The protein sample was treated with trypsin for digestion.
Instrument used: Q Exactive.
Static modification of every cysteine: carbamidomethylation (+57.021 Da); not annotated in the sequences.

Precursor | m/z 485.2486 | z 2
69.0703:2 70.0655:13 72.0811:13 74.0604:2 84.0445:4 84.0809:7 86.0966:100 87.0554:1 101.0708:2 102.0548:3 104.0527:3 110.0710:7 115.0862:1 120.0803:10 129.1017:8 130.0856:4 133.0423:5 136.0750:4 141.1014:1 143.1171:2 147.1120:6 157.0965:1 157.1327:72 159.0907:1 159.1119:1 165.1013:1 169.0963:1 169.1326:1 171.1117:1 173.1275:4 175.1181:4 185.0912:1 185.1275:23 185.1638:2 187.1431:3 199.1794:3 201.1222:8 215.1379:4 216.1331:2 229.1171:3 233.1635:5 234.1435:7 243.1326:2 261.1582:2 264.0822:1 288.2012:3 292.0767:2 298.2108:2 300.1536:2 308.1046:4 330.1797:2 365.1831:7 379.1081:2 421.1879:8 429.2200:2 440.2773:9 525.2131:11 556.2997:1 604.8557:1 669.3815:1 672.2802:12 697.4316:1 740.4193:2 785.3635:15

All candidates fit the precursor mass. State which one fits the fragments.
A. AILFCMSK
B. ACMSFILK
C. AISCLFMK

AILFCMSK, choice A.

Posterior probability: 99%
Ions assigned:
147.1120 → y1 +K
234.1435 → y2 +S
365.1831 → y3 +M
525.2131 → y4 +C
672.2802 → y5 +F
785.3635 → y6 +L
185.1275 → b2 +AI
298.2108 → b3 +L
129.1017 → y1-H2O
130.0856 → y1-NH3
216.1331 → y2-H2O
157.1327 → a2
233.1635 → LF-CO internal
261.1582 → LF internal
264.0822 → CM-CO internal
292.0767 → CM internal
308.1046 → FC internal
379.1081 → CMS internal
421.1879 → LFC internal
84.0809 → imm. K-NH3
86.0966 → imm. L/I
104.0527 → imm. M
120.0803 → imm. F
133.0423 → imm. C(cam)